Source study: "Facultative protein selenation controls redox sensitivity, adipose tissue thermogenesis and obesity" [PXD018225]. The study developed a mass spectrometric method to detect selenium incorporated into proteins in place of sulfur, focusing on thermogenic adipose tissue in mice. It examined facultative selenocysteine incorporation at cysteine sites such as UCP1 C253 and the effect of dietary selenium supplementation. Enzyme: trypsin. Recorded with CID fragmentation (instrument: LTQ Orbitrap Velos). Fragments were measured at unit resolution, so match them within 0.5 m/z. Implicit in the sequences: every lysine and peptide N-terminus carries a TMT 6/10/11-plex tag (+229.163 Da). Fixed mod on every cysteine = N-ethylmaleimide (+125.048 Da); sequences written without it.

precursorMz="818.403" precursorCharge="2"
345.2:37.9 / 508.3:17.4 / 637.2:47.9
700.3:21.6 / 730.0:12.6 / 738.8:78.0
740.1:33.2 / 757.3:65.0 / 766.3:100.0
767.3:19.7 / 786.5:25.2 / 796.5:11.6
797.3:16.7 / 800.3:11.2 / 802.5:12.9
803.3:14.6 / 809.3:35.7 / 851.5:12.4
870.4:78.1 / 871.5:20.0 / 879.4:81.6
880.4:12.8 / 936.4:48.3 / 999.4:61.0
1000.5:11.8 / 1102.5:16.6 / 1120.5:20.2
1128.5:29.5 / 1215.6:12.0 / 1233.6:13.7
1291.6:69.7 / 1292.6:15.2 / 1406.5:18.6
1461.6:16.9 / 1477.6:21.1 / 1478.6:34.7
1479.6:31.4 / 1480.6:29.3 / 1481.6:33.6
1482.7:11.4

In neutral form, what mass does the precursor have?
Neutral mass: 1634.791 Da; formula: (m/z − 1.00728) × 2.

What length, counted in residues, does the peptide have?
Its length is 11 residues.

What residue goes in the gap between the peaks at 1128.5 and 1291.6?
The difference is 163.1, which corresponds to tyrosine (Y), residue mass 163.1.

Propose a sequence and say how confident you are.
DYEEIGPSICR, probability 99%

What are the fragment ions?
y5 (700.3); y6 (757.3); y7 (870.4); y8 (999.4); y9 (1128.5); y10 (1291.6); b1 (345.2); b2 (508.3); b3 (637.2); b4 (766.3); b5 (879.4); b6 (936.4); b8 (1120.5); b9 (1233.6); b10 (1461.6); b8-H2O (1102.5); b9-H2O (1215.6); parent-H2O++ (809.3); b4 isotope (767.3); y7 isotope (871.5); b5 isotope (880.4); y8 isotope (1000.5); y10 isotope (1292.6)